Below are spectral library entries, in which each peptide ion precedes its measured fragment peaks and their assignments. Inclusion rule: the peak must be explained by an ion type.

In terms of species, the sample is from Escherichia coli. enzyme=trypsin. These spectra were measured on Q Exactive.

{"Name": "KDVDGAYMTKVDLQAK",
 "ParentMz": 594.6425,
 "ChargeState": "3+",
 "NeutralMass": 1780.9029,
 "peakList": [[129.102, 100, "y1-H2O"], [130.086, 20, "y1-NH3"], [136.076, 24, "immonium Y"], [147.113, 36, "y1"], [200.140, 14, "y2-H2O"], [201.124, 4, "y2-NH3"], [218.150, 36, "y2"], [226.118, 3, "b2-H2O"], [227.103, 5, "b2-NH3"], [230.150, 6, "y4^2+"], [244.094, 4, "internal DGA"], [244.128, 6, "b2"], [451.768, 4, "y8^2+"], [459.291, 13, "y4"], [574.323, 16, "y5"], [586.283, 4, "b6"], [588.638, 4, "precursor-H2O^3+"], [588.970, 12, "precursor-NH3^3+"], [662.315, 3, "b12^2+"], [673.385, 20, "y6"], [720.361, 6, "y13^2+"], [749.346, 11, "b7"], [769.889, 4, "y14^2+"], [770.394, 4, "y14^2+ 13C"], [801.481, 11, "y7"], [827.404, 6, "y15^2+"], [902.535, 6, "y8"]]}
Estimated probability: 0.99

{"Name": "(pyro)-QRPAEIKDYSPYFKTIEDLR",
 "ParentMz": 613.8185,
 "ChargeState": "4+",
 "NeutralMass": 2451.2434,
 "peakList": [[175.119, 8, "y1"], [187.144, 16, "internal TI-CO"], [215.140, 5, "internal TI"], [223.107, 3, "internal YS-CO"], [233.129, 8, "internal PY-CO"], [251.103, 6, "internal YS"], [261.123, 6, "internal PY"], [268.140, 15, "b2"], [276.171, 7, "internal FK"], [288.203, 100, "y2"], [403.230, 5, "y3"], [452.239, 6, "b8-H2O^2+"], [461.247, 7, "b8^2+"], [532.273, 14, "y4"], [565.275, 51, "b5"], [603.305, 7, "b15^3+"], [641.347, 14, "y10^2+"], [641.848, 15, "y10^2+ 13C"], [645.357, 14, "y5"], [650.367, 7, "a6"], [678.360, 20, "b6"], [746.407, 43, "y6"], [823.910, 14, "y13^2+"], [874.504, 6, "y7"], [1021.585, 4, "y8"], [1153.567, 5, "b10-H2O"], [1171.579, 5, "b10"]]}
Estimated probability: 0.99

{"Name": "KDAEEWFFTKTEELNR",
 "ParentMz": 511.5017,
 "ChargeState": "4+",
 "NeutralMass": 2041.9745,
 "peakList": [[159.092, 100, "immonium W"], [175.119, 22, "y1"], [187.071, 8, "internal DA"], [201.087, 4, "internal AE"], [212.140, 18, "internal TK-H2O"], [226.119, 7, "b2-H2O"], [230.150, 23, "internal TK"], [244.131, 6, "b2"], [267.149, 22, "internal FF-CO"], [289.162, 8, "y2"], [295.144, 8, "internal FF"], [306.159, 16, "internal WF-CO"], [334.156, 6, "internal WF"], [377.217, 4, "internal FTK"], [402.247, 9, "y3"], [436.734, 4, "y7-NH3^2+"], [445.238, 32, "y7^2+"], [495.764, 36, "y8^2+"], [531.287, 19, "y4"], [555.240, 4, "b5-H2O"], [560.293, 8, "y9-H2O^2+"], [560.795, 10, "y9-H2O^2+ 13C"], [569.299, 51, "y9^2+"], [573.253, 24, "b5"], [633.830, 8, "y10-H2O^2+"], [642.835, 27, "y10^2+"], [660.331, 27, "y5"], [743.365, 5, "y6-H2O"], [759.333, 30, "b6"], [761.378, 71, "y6"], [889.476, 23, "y7"], [990.520, 9, "y8"]]}
Estimated probability: 0.99

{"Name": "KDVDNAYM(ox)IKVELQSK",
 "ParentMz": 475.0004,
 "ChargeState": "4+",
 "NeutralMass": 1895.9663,
 "peakList": [[136.076, 100, "immonium Y"], [147.113, 13, "y1"], [214.156, 3, "internal LQ-CO"], [216.136, 6, "a2"], [226.119, 10, "b2-H2O"], [234.145, 29, "y2"], [242.151, 3, "internal LQ"], [242.188, 8, "internal IK"], [244.129, 16, "b2"], [311.107, 10, "internal YM(ox)"], [325.189, 9, "b3-H2O"], [343.198, 31, "b3"], [344.197, 8, "y3-H2O"], [345.176, 11, "y3-NH3"], [362.204, 6, "y3"], [416.252, 11, "y7^2+"], [418.899, 3, "y10^3+"], [457.276, 22, "y4-H2O"], [458.221, 22, "b4"], [472.795, 6, "y8^2+"], [473.297, 6, "y8^2+ 13C"], [514.308, 10, "y9-CH4SO^2+"], [546.310, 46, "y9^2+"], [554.262, 3, "b5-H2O"], [555.240, 22, "b5-NH3"], [572.270, 19, "b5"], [595.841, 15, "y10-CH4SO^2+"], [604.332, 15, "y5"], [626.274, 11, "b6-NH3"], [627.841, 22, "y10^2+"], [631.364, 7, "y11-CH4SO^2+"], [643.304, 13, "b6"], [663.364, 3, "y11^2+"], [703.401, 28, "y6"], [789.350, 3, "b7-NH3"], [831.495, 16, "y7"], [944.587, 7, "y8"]]}
Estimated probability: 0.99

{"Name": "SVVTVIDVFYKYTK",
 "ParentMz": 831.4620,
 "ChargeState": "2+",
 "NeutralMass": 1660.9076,
 "peakList": [[120.081, 20, "immonium F"], [129.103, 32, "y1-H2O"], [130.086, 5, "y1-NH3"], [136.076, 18, "immonium Y"], [147.113, 16, "y1"], [159.113, 74, "a2"], [173.129, 27, "internal VT-CO"], [183.114, 17, "internal VT-H2O"], [187.108, 100, "b2"], [201.124, 45, "internal VT"], [248.161, 6, "y2"], [286.176, 24, "b3"], [292.165, 5, "internal YK"], [311.139, 4, "internal FY"], [328.189, 5, "internal VID"], [362.171, 5, "internal DVF"], [369.214, 59, "b4-H2O"], [387.224, 19, "b4"], [468.284, 28, "b5-H2O"], [539.319, 6, "y4"], [702.380, 8, "y5"], [738.414, 7, "y12^2+"], [849.449, 8, "y6"], [948.519, 17, "y7"], [1063.551, 31, "y8"], [1176.626, 45, "y9"], [1275.696, 17, "y10"], [1376.749, 20, "y11"], [1377.751, 21, "y11 13C"]]}
Estimated probability: 0.99